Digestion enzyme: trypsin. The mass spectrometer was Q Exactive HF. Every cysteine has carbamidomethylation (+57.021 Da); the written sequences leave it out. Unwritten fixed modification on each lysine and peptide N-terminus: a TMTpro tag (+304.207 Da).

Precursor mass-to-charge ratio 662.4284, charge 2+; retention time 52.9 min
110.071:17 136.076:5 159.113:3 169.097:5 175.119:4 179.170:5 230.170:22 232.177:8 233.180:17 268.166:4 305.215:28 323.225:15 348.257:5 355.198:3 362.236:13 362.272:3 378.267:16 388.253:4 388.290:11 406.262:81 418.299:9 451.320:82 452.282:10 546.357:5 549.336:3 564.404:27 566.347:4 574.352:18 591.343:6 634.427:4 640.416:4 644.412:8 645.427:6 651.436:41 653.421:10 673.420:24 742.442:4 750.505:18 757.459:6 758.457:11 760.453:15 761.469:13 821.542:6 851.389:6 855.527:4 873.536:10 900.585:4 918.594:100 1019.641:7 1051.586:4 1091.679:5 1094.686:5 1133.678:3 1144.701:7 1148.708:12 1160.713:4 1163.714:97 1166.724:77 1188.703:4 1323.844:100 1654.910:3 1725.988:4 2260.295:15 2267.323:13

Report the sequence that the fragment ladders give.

In neutral form, the 2+ precursor at m/z 662.4284 has a mass of 1322.842 Da.

The y-ion series, read from the C-terminus, with a start of 19.018 (water plus a proton):
y1 451.320: +432.302 = K(+304.21)
y2 564.404: +113.084 = L/I
y3 651.436: +87.032 = S
y4 750.505: +99.069 = V
y5 821.542: +71.037 = A
y6 918.594: +97.052 = P
Intact peptide (MH+) less the final y ion: 405.26 = T with the terminal +304.21

In the b series, reading runs from the N-terminus and begins at a proton (1.007):
b1 406.262: +405.255 = T with the terminal +304.21
b3 574.352: +168.090 = a gap, perhaps A + P
b4 673.420: +99.068 = V
b5 760.453: +87.033 = S
b6 873.536: +113.083 = L/I
Gap between the last b ion and the whole peptide (MH+, less water): 432.30 = K(+304.21)

TPAVSLK is the matched peptide, and its calculated mass is 1322.842 Da. The ladders do not distinguish L from I.

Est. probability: 0.99
Assignments: internal-PA (169.097), internal-PAV (268.166), cleaved tag (305.215), internal-PAVS (355.198), a(1) (378.267), b(1) (406.262), y(1) (451.320), a(3) (546.357), y(2) (564.404), b(3) (574.352), a(4) (645.427), y(3) (651.436), prec-18(2+) (653.421), b(4) (673.420), b(5)-18 (742.442), y(4) (750.505), b(5) (760.453), y(5) (821.542), b(6)-18 (855.527), b(6) (873.536), y(6)-18 (900.585), y(6) (918.594), prec (1323.844)